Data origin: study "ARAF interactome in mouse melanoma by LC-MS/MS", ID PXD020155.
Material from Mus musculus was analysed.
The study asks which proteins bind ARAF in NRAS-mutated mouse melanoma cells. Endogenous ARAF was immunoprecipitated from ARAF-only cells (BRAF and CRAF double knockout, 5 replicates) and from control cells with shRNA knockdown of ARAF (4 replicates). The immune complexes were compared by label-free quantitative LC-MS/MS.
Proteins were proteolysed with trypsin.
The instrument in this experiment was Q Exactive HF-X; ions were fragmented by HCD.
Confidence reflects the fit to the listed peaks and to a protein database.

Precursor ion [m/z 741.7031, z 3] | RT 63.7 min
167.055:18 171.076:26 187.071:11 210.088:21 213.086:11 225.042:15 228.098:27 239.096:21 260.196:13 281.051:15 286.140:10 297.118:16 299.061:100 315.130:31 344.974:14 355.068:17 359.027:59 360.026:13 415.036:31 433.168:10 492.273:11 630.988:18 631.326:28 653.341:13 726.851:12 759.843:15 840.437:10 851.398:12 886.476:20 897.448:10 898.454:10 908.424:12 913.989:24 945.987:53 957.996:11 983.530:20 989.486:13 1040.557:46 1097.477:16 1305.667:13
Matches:
#1 GSTSPDLLM[Oxidation]HQGPPDTAEIIK, 90%
Molecular formula: C95H155N25O34S | Calculated mass: 2222.0889 Da | Intensity explained: 35% | Backbone bonds with an ion: 9 of 20 | Neutral mass: 2222.087 Da | Order taken from the database: G1-T3, D6-L8, H10-Q11, P14-I19, I20-K21
Explained peaks: 228.098 b3-H2O, 260.196 y2, 286.140 internal TSP, 315.130 b4-H2O, 492.273 y9++, 653.341 y12++, 726.851 y13++, 886.476 y8, 897.448 y16++, 945.987 y17++, 983.530 y9, 989.486 y18++, 1040.557 y10, 1305.667 y12